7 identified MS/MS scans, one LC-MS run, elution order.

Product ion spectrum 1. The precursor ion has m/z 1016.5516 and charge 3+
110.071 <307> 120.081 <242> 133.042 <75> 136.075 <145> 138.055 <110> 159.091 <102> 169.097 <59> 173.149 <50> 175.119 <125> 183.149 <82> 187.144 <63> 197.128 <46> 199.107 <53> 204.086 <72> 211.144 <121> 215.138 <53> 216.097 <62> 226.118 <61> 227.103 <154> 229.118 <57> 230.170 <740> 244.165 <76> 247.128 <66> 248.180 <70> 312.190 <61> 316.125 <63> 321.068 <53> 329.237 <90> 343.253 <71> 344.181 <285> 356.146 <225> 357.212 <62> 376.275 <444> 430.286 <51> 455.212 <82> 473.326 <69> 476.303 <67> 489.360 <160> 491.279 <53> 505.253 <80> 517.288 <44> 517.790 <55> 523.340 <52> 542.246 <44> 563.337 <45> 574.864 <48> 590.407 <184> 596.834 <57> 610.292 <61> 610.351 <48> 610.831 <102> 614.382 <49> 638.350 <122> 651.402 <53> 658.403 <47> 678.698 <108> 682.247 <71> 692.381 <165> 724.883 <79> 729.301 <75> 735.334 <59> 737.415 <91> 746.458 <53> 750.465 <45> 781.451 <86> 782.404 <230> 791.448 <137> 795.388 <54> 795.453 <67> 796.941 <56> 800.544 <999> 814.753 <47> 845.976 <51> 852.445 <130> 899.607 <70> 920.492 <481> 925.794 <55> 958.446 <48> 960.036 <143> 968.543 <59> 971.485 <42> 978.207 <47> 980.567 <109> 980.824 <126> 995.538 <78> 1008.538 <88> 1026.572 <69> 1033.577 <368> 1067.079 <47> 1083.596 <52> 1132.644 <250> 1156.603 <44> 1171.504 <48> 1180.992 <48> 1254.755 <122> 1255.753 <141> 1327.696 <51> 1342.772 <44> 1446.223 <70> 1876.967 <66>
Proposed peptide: [+229.1629]-VFSEVELVSNNMQSPEEVPITLK[+229.1629] (0.99)
Precursor mass error: +0.9 ppm; Measured neutral mass: 3046.633 Da
What each peak is:
800.544 y5
230.170 tag ion
920.492 b6
376.275 y1
1033.577 b7
1132.644 b8
120.081 Imm-F
356.146 PEE internal
590.407 y3
692.381 b4
489.360 y2
1255.753 y9 M+1
791.448 b5
1254.755 y9
329.237 b1
455.212 PEEV internal
899.607 y6
476.303 b2
316.125 SNN internal
312.190 PIT internal
563.337 b3

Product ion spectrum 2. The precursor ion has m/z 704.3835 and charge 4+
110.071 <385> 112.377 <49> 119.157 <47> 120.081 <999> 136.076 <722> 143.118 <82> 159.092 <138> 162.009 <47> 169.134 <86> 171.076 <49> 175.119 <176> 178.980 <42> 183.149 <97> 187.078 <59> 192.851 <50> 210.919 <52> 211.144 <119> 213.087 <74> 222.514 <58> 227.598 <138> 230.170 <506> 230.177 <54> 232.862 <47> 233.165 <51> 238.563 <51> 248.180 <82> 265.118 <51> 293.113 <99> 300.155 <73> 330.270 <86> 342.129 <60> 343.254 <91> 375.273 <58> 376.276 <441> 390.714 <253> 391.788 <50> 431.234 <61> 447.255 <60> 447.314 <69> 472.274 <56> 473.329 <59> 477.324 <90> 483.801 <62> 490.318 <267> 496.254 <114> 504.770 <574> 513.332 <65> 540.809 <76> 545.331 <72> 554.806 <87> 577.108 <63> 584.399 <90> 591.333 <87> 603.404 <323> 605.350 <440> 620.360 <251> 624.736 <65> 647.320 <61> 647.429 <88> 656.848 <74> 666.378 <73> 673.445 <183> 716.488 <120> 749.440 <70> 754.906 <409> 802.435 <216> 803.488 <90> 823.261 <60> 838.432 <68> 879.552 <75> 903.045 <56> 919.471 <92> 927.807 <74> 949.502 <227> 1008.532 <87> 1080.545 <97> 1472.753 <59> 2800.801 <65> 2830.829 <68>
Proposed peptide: [+229.1629]-LAMQEFMILPVGASSFK[+229.1629]EAMR (0.90)
Precursor mass error: +0.0 ppm; Measured neutral mass: 2813.505 Da
What each peak is:
120.081 Imm-F
230.170 tag ion
754.906 y12++
949.502 b6
802.435 b5
175.119 y1
1080.545 b7
343.254 b1
656.848 y10++
545.331 b3

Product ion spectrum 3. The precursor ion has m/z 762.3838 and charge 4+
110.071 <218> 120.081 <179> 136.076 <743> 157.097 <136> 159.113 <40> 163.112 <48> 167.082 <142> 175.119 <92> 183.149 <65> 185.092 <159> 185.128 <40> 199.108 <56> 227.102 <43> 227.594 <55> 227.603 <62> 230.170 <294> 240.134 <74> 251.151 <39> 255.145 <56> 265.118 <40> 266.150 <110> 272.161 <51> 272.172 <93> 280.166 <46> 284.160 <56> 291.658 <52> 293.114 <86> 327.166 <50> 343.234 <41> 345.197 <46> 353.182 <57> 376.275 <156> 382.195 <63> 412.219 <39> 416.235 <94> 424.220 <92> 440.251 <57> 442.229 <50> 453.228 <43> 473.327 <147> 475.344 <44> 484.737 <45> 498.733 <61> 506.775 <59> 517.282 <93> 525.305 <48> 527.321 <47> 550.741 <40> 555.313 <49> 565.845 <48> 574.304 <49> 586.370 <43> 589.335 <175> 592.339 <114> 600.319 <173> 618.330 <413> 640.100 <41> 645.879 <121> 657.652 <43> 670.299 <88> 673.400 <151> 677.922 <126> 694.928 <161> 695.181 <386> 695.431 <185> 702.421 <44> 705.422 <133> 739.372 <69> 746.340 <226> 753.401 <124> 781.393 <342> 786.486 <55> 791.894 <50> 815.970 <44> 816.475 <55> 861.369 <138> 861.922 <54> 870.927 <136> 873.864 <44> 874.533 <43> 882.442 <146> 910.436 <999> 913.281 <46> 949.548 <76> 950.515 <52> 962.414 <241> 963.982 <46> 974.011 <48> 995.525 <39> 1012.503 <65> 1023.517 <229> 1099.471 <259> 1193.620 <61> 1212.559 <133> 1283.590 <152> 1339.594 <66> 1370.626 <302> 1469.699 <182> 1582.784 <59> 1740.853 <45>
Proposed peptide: [+229.1629]-ADTTYELPSVSALVSALHTDWC[+57.0215]QPR (0.99)
Precursor mass error: -0.3 ppm; Measured neutral mass: 3045.506 Da
What each peak is:
910.436 b6
136.076 Imm-Y
618.330 b4
781.393 b5
1370.626 y11
230.170 tag ion
1099.471 y8
962.414 y7
1023.517 b7
746.340 y5
110.071 Imm-H
1469.699 y12
600.319 b4-H2O
185.092 PS internal
1283.590 y10
882.442 a6
167.082 PS-H2O internal
861.369 y6
157.097 PS-CO internal
870.927 y15++
1212.559 y9
753.401 a5
266.150 PSV-H2O internal
416.235 b2
517.282 b3
272.172 y2
175.119 y1
293.114 YE internal
1012.503 y18++
1582.784 y13
284.160 PSV internal
255.145 y2-NH3
861.922 y15-H2O++
272.161 SAL internal
442.229 PSVSA internal
791.894 y13++
555.313 PSVSAL internal
963.982 y17++
1740.853 y15
185.128 AL internal
265.118 TY internal
251.151 LH internal
995.525 a7

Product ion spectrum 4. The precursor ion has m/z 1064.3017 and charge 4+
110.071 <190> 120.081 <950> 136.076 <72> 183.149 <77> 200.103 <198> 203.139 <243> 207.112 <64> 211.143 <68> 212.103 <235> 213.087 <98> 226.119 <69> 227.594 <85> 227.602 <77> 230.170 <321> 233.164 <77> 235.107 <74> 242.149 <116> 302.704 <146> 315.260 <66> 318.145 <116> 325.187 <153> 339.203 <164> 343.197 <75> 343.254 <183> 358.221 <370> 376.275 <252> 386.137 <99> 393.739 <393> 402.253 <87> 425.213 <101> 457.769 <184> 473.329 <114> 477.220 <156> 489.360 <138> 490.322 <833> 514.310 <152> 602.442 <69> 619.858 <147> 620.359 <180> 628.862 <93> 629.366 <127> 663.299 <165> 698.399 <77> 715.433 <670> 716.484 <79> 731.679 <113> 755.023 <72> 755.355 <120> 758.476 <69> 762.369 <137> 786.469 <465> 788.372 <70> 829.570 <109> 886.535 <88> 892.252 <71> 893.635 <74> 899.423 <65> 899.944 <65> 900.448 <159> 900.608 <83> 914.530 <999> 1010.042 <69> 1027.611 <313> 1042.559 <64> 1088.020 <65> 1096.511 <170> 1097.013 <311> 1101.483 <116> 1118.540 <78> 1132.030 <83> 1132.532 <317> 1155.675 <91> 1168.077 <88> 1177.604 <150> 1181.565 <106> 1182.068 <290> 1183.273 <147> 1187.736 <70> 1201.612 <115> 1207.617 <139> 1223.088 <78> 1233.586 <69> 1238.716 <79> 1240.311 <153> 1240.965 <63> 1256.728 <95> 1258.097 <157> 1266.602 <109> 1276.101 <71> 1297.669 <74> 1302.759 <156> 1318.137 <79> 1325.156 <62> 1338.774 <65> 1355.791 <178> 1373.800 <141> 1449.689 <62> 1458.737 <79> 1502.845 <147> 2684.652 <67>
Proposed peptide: [+229.1629]-LFPQAQIQTVPNAGHWVHSDK[+229.1629]PQDFMDAVTSFLA (0.90)
Precursor mass error: +0.1 ppm; Measured neutral mass: 4253.178 Da
What each peak is:
914.530 b6
120.081 Imm-F
490.322 b2
715.433 b4
786.469 b5
230.170 tag ion
1027.611 b7
203.139 y2
110.071 Imm-H
343.254 b1
1355.791 b10
663.299 PNAGHW internal
477.220 PNAGH internal
325.187 IQT-H2O internal
425.213 PQAQ internal
1256.728 b9
1155.675 b8
886.535 a6
1238.716 b9-H2O
698.399 DK[+229.1629]PQ internal
343.197 IQT internal
758.476 a5
315.260 a1
1338.774 b10-NH3

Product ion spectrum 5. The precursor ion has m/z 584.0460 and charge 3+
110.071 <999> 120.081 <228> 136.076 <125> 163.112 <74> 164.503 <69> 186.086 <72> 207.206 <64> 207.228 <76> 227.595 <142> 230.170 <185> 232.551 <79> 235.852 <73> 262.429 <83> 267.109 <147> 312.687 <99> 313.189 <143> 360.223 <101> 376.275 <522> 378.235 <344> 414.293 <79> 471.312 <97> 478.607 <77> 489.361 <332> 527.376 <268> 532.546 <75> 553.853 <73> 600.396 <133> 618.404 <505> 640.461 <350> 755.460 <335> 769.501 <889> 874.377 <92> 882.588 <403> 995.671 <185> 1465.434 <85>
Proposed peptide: [+229.1629]-ALLLEILHEIK[+229.1629] (0.99)
Precursor mass error: -0.5 ppm; Measured neutral mass: 1749.116 Da
What each peak is:
110.071 Imm-H
769.501 b5
376.275 y1
618.404 y3
882.588 b6
640.461 b4
378.235 y4++
755.460 y4
489.361 y2
527.376 b3
230.170 tag ion
995.671 b7
267.109 HE internal
600.396 y3-H2O
414.293 b2

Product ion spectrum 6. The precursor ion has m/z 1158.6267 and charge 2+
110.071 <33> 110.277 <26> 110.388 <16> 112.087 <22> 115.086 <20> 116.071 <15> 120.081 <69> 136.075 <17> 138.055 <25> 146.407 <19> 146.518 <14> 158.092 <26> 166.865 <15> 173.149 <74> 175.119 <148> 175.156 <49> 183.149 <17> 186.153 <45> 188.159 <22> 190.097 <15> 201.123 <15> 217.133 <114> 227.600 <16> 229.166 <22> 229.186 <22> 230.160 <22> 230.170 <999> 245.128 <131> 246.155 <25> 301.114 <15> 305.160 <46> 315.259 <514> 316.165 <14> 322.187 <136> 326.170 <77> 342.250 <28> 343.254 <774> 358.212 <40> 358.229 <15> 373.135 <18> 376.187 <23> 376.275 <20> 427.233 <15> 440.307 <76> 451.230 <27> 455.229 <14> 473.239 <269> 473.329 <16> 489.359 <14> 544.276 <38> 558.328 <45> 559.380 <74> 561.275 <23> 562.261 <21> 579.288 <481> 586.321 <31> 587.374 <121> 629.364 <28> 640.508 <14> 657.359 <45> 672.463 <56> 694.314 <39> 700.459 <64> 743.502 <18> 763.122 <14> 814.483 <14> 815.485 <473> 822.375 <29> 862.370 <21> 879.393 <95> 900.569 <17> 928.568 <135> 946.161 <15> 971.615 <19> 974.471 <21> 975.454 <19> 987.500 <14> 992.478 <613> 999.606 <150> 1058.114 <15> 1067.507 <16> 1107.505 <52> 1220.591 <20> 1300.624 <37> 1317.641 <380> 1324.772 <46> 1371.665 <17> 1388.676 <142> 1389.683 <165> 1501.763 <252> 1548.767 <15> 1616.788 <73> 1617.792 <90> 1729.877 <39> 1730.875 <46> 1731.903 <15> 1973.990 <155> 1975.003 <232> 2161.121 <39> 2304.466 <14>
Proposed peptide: [+229.1629]-LPFLDIAPLDIGGADQEFR (0.99)
Precursor mass error: +1.0 ppm; Measured neutral mass: 2315.239 Da
What each peak is:
230.170 tag ion
343.254 b1
992.478 y9
315.259 a1
579.288 y4
815.485 b5
1317.641 y12
473.239 PFLD internal
1501.763 y14
1975.003 y18 M+1
1389.683 y13 M+1
1973.990 y18
999.606 b7
175.119 y1
1388.676 y13
322.187 y2
928.568 b6
245.128 PF internal
587.374 b3
217.133 PF-CO internal
879.393 y8
1617.792 y15 M+1
326.170 PLD internal
440.307 b2
559.380 a3
1616.788 y15
120.081 Imm-F
700.459 b4
672.463 a4
1107.505 y10
305.160 y2-NH3
1730.875 y16 M+1
1324.772 b10
657.359 PFLDIA internal
358.212 PFL internal
1729.877 y16
694.314 y5
1300.624 y12-NH3
586.321 PFLDI internal
822.375 y7
451.230 y3
158.092 y1-NH3
376.187 FLD internal
561.275 y4-H2O
112.087 Imm-R-NH3
562.261 y4-NH3
862.370 y8-NH3
974.471 y9-H2O
1220.591 y11
971.615 a7
975.454 y9-NH3
373.135 DQE internal
900.569 a6
301.114 GGAD internal
987.500 y18++

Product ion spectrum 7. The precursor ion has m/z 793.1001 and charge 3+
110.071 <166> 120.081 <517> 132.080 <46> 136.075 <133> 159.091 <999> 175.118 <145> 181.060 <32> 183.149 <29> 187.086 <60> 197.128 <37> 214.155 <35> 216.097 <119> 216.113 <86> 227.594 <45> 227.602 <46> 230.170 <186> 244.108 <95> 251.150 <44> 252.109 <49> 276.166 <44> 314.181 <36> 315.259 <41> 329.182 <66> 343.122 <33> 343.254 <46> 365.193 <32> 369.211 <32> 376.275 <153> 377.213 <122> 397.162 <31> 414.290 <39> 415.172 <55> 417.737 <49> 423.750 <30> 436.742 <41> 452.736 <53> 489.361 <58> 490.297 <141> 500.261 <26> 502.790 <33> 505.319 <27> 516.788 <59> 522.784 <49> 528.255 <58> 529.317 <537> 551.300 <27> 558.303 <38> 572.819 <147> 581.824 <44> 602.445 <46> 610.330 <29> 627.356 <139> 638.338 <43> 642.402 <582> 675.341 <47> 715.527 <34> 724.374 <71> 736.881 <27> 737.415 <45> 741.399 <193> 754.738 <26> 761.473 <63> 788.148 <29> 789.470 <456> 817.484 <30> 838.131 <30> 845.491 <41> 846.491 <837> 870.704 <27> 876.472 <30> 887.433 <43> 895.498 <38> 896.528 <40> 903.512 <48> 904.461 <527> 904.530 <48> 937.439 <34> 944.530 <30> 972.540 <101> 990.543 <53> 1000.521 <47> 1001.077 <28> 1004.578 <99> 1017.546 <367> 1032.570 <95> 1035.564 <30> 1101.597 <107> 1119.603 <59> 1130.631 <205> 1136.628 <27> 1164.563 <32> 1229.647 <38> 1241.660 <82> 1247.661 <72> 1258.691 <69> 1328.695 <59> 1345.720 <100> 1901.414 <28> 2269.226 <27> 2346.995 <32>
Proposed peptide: [+229.1629]-LADLFGWSQLIYNHITTR (0.99)
Precursor mass error: -0.4 ppm; Measured neutral mass: 2376.278 Da
What each peak is:
159.091 Imm-W
846.491 b6
642.402 b4
529.317 b3
904.461 y7
120.081 Imm-F
789.470 b5
1017.546 y8
1130.631 y9
741.399 y6
230.170 tag ion
110.071 Imm-H
175.118 y1
490.297 y4
627.356 y5
136.075 Imm-Y
377.213 y3
216.097 SQ internal
1101.597 b8-H2O
1345.720 y11
1004.578 a7
244.108 GW internal
1032.570 b7
216.113 GW-CO internal
1241.660 y10-NH3
1247.661 b9
724.374 y6-NH3
1258.691 y10
329.182 SQL internal
761.473 a5
1119.603 b8
1328.695 y11-NH3
528.255 IYNH internal
415.172 YNH internal
452.736 y7++
252.109 NH internal
1000.521 y8-NH3
343.254 b1
276.166 y2
251.150 HI internal
887.433 y7-NH3
315.259 a1
414.290 b2
1229.647 b9-H2O
314.181 y5++
365.193 NHI internal
610.330 y5-NH3

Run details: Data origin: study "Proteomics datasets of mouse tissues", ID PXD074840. This one is from Mus musculus. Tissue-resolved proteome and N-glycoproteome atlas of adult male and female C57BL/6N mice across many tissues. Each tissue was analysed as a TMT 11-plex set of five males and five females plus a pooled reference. Recorded for this sample: strain: C57BL/6N; sex: male and female mixed in TMT set. The protease used was trypsin. Measured on Orbitrap Exploris 240 (HCD).